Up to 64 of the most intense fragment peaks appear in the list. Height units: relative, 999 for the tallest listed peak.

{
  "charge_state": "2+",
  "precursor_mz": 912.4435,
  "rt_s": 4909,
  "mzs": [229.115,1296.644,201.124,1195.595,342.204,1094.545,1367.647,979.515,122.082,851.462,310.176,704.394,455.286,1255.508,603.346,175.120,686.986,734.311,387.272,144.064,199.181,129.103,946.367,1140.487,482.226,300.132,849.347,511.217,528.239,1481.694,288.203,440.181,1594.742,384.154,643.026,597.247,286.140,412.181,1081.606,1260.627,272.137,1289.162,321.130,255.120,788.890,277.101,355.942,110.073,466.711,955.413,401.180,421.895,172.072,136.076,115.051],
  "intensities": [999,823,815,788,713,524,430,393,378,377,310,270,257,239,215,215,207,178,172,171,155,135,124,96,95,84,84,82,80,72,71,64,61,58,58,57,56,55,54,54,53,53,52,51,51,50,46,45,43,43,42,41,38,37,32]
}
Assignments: y1 at 175.120; y2 at 288.203; y3 at 387.272; y5 at 603.346; y6 at 704.394; y7 at 851.462; y8 at 979.515; y9 at 1094.545; y10 at 1195.595; y11 at 1296.644; b3 at 286.140; b6 at 528.239; b5-NH3 at 440.181; b6-NH3 at 511.217; b10-H2O at 955.413; a2 at 201.124; internal GG at 115.051; internal GN at 172.072; internal GGNA at 300.132; internal EVI at 342.204
Candidate: DIGGNATTDQFTSEVIR
Confidence: 99%
Alternative assignments: -
Mods: none | Monoisotopic mass: 1822.8697 Da | Precursor error: +1.5 ppm | Matched intensity: 54% | Cleavages seen: 11 of 16 | Protein match: Isopropylmalate dehydrogenase-like domain-containing protein (GSPATT00012691001, A0D2B8) | Residues: 335-351 | Protein's organism: Paramecium tetraurelia | Observed mass: 1822.872 Da | Stretches of unproven order: D1-G3, G4-A6, S13-E14

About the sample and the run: Source species: Paramecium tetraurelia. Conditions of this sample: material: whole-cell extract; time: beginning of sexual cycle (meiosis); medium: WGP medium, then starved; extract: anti-FLAG immunoprecipitate. The peptides result from digestion with trypsin. Measured on Q Exactive.